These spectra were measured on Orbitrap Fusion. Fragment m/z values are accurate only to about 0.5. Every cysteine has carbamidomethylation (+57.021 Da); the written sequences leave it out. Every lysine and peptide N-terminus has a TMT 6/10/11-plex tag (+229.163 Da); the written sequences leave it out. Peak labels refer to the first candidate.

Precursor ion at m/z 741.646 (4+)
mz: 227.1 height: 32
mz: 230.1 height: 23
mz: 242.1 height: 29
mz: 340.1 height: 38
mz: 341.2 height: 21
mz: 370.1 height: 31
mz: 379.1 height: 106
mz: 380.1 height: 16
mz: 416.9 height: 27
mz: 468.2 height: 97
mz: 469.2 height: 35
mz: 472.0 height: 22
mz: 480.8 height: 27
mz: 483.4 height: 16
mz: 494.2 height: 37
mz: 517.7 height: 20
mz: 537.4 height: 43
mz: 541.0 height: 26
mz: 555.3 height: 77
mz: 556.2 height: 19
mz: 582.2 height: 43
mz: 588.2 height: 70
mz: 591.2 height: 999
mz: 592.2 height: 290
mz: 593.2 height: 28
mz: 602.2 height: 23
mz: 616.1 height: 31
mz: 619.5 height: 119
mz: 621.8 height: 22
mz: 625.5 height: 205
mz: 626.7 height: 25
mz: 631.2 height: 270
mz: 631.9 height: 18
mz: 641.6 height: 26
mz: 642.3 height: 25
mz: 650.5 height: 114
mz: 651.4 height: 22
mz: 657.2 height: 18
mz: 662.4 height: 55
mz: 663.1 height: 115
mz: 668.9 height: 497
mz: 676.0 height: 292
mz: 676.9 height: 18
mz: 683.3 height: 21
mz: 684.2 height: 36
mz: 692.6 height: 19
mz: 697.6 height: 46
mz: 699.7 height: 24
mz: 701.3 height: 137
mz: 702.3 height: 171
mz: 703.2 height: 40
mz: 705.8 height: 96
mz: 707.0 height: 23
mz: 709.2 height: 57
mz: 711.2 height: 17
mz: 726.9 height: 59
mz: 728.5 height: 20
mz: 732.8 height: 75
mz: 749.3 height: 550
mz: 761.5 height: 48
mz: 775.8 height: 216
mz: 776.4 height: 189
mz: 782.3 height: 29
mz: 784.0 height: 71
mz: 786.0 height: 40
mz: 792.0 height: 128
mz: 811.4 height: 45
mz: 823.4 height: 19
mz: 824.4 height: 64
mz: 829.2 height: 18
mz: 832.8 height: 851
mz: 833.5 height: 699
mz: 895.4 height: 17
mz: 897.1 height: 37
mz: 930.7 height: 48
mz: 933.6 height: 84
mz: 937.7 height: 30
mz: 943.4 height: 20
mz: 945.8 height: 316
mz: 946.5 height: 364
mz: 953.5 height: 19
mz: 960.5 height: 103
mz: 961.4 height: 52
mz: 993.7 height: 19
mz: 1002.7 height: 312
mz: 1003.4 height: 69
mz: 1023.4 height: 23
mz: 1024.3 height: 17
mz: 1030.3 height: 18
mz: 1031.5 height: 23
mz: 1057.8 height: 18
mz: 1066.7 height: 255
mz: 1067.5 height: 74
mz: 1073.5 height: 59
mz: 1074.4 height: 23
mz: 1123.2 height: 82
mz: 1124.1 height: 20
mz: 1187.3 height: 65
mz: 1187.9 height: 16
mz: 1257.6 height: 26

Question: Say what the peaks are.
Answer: 379.1 = y3; 494.2 = y4; 591.2 = y5; 960.5 = y8; 1073.5 = y9; 650.5 = y11²⁺; 619.5 = b6²⁺; 676.0 = b7²⁺; 775.8 = b9²⁺; 945.8 = b12²⁺; 1002.7 = b13²⁺; 1066.7 = b14²⁺; 1123.2 = b15²⁺; 701.3 = y6-H2O; 702.3 = y6-NH3; 662.4 = b8-H3PO4²⁺; 726.9 = b9-H3PO4²⁺; 784.0 = b10-H3PO4²⁺; 897.1 = b12-H3PO4²⁺; 832.8 = b11-H3PO4²⁺ or b10²⁺; 380.1 = y3 13C; 592.2 = y5 13C; 703.2 = y6-NH3 13C; 961.4 = y8 13C

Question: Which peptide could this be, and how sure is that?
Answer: KES(ph)LLQIAENPELQLQPDGFR
Estimated confidence: firm, 99%

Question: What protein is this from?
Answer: Kelch domain-containing protein 7A (KLHDC7A, Q5VTJ3), residues 363 to 383.